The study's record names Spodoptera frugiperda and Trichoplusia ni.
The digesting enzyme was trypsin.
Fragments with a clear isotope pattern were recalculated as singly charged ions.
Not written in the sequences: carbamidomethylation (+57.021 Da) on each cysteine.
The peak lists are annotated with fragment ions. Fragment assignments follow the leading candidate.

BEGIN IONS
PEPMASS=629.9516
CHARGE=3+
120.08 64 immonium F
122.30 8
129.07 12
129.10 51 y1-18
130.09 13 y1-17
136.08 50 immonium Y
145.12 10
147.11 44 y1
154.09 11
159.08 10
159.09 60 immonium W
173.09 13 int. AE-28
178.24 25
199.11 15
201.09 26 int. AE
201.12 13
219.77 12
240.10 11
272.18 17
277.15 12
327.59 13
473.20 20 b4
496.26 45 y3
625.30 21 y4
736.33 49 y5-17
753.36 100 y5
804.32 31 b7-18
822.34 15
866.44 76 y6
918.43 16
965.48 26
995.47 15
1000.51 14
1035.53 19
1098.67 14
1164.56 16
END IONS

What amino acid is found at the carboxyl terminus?
The residue is lysine (K).

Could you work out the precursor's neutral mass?
The calculation (m/z − 1.00728) × 3 returns 1886.833 Da.

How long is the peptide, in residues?
15 residues in total.

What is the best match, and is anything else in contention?
QNTEFSDAEIQEWYK (secure, 99%)